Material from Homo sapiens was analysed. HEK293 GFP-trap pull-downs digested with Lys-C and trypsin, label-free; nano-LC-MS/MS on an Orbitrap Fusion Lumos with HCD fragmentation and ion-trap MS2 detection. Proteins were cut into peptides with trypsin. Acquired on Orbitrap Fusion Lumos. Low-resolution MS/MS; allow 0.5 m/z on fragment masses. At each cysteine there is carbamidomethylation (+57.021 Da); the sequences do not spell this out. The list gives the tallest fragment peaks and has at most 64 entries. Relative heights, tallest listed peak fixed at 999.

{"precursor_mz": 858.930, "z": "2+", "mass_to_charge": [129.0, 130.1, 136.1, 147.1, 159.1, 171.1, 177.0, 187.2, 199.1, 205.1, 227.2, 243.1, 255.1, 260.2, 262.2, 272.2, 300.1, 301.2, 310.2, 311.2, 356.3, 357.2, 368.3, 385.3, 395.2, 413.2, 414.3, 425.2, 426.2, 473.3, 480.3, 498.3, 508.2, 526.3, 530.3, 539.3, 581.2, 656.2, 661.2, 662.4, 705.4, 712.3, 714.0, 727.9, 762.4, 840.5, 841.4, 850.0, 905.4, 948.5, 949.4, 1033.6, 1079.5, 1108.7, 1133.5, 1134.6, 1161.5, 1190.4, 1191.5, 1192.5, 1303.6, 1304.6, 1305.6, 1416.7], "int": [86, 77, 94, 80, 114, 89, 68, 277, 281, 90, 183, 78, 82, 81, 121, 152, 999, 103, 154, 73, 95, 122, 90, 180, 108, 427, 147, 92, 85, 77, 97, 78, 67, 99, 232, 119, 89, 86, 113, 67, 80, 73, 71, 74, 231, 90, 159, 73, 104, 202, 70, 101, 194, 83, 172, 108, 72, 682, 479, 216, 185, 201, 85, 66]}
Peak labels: [(147.1, "y1"), (310.2, "y2"), (473.3, "y3"), (530.3, "y4"), (661.2, "y5"), (762.4, "y6"), (948.5, "y8"), (539.3, "y9++"), (1304.6, "y12"), (187.2, "b2"), (300.1, "b3"), (413.2, "b4"), (526.3, "b5"), (129.0, "y1-H2O"), (395.2, "b4-H2O"), (508.2, "b5-H2O"), (159.1, "a2"), (272.2, "a3"), (385.3, "a4"), (498.3, "a5"), (850.0, "precursor-H2O++"), (136.1, "Imm-Y"), (414.3, "b4 isotope"), (949.4, "y8 isotope"), (1305.6, "y12 isotope")]
Sequences that fit: {"GEILIGGQ[Deamidated]SVTMGYYK": "strong"}
Modified residues: deamidation on Q8
Calculated monoisotopic mass: 1715.8440 Da
Explained intensity: 46%
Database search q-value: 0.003
Organism: Homo sapiens
Residues whose order the peaks leave open: G1-E2, S9-V10